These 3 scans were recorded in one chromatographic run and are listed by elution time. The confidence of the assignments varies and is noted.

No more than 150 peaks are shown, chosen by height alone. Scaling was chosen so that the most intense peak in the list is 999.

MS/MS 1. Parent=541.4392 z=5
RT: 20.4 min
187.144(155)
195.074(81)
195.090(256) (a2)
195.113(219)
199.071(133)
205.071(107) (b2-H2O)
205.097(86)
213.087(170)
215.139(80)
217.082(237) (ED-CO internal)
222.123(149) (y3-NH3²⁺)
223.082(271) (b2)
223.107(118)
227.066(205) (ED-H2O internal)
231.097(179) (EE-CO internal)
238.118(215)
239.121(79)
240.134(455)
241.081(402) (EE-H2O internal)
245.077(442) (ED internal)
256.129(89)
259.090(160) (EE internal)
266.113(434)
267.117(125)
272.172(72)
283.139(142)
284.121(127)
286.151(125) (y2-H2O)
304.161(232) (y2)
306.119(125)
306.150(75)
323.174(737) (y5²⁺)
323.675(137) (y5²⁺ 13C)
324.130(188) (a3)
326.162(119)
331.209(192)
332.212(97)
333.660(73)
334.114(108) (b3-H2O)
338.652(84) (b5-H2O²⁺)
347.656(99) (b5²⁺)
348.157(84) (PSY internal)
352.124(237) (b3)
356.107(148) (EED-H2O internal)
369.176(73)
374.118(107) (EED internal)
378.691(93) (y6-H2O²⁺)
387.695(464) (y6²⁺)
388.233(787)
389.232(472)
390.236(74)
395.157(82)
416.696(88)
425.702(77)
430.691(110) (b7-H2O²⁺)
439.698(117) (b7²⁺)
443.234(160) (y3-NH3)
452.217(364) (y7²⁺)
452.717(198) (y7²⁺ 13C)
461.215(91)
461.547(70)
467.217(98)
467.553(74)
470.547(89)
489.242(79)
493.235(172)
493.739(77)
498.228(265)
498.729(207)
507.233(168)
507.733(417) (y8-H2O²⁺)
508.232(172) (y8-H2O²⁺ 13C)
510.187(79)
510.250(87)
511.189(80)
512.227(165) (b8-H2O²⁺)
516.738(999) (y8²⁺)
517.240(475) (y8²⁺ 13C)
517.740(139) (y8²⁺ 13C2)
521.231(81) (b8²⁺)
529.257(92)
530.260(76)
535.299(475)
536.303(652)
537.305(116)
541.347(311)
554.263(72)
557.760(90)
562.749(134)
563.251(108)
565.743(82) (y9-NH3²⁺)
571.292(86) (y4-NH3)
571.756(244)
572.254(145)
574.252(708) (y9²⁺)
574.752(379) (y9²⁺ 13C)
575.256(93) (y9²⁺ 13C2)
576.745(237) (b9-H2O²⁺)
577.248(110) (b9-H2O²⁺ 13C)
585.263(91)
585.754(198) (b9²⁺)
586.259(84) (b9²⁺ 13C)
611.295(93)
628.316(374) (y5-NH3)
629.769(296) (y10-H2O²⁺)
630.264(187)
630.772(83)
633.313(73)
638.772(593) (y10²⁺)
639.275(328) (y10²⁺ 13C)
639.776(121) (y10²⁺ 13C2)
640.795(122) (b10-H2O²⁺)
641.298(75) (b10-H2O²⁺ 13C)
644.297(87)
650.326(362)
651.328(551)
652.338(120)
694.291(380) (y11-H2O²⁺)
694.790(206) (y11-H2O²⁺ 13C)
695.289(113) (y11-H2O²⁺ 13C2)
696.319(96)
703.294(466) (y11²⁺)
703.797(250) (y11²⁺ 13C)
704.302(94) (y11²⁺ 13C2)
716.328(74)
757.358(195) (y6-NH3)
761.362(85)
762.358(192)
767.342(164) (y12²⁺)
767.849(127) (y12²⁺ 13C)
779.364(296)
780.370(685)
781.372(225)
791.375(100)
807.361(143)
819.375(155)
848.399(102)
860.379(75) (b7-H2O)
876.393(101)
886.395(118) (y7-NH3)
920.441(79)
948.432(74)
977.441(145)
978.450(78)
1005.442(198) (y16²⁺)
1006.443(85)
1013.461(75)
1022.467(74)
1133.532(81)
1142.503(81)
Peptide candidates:
1. [Formyl]-HGEWRPSYEKEEDEEEGQRER (prob. 0.90)
Molecular formula: C112H163N35O44 | Mass error: +0.1 ppm | Bond coverage: 14 of 20

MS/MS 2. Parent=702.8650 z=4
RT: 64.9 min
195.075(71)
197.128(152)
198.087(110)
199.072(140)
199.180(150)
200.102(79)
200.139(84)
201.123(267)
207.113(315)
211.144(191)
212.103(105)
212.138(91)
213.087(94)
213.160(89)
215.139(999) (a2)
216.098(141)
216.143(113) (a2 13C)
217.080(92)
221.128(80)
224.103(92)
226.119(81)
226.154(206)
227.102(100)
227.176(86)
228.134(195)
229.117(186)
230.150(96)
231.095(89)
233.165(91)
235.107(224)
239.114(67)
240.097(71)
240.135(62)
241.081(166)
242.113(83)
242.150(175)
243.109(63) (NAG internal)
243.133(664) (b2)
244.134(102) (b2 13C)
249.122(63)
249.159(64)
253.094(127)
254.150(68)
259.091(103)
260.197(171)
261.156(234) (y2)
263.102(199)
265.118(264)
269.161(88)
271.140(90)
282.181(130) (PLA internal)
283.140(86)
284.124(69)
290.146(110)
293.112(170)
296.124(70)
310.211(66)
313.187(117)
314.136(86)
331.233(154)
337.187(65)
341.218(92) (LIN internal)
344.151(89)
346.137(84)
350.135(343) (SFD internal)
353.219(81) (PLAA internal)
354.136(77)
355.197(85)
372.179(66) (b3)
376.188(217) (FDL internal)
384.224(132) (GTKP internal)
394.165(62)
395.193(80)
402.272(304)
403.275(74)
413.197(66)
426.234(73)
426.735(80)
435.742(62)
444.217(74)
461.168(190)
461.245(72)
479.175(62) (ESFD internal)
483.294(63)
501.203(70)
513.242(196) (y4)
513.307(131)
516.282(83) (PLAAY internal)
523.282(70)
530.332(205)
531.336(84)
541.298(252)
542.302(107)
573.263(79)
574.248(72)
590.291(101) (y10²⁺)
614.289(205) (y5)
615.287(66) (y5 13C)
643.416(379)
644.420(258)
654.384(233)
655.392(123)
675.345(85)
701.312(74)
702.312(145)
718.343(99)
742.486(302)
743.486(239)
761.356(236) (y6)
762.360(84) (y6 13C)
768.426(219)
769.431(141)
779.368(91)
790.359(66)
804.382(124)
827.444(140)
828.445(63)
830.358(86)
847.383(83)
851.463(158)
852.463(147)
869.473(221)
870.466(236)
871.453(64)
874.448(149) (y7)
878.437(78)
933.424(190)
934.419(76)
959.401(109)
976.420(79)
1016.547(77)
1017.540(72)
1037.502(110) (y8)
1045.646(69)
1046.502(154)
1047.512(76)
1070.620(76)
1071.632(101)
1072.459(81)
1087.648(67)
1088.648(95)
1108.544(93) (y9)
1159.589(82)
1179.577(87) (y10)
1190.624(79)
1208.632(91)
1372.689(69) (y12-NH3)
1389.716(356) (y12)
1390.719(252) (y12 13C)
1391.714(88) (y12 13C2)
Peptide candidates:
1. LEESFDLINAGTKPLAAYLFTHDNK isolated at M+1 (prob. 0.90)
Molecular formula: C128H195N31O40 | Bond coverage: 11 of 24

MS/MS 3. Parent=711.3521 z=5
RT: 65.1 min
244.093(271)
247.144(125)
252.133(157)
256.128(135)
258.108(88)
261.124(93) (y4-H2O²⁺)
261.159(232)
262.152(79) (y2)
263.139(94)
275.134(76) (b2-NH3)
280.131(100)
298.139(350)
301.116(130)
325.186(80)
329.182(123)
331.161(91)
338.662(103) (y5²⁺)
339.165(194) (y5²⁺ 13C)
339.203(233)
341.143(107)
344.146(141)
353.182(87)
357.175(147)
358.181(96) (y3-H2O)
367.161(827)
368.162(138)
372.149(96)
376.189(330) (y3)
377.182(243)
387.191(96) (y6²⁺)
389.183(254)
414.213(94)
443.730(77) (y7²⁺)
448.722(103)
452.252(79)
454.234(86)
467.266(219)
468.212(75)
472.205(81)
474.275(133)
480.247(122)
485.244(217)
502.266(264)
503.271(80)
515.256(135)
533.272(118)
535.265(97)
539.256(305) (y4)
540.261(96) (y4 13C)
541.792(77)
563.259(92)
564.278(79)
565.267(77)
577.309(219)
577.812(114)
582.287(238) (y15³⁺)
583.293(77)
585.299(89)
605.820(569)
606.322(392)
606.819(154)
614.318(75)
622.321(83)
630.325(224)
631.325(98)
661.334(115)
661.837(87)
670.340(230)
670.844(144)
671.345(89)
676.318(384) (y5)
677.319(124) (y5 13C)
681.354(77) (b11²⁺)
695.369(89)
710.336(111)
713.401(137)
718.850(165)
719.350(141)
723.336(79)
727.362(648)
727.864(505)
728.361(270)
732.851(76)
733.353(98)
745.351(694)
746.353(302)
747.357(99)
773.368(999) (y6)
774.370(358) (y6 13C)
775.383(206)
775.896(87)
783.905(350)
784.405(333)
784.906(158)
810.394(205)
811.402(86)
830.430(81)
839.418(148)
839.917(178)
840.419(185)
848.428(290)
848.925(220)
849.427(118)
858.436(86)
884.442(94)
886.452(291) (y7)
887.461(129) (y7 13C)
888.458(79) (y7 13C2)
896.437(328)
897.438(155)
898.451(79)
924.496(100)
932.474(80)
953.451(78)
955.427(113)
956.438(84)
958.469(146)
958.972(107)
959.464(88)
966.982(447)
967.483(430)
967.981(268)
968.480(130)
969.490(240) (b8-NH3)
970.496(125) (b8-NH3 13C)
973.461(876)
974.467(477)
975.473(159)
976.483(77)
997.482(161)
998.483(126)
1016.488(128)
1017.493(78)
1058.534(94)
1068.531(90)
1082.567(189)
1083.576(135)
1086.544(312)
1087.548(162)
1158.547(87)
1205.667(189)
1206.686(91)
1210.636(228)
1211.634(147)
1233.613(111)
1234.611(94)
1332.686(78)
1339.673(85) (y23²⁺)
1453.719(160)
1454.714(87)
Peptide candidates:
1. KYPQLQDLDLFVSC[Carbamidomethyl]VEIN[Deamidated]EGALMLPHYNSR isolated at M+2 (prob. 0.55)
2. anything else (prob. 0.45)

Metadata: Digest: trypsin. The peptide ions were fragmented by HCD.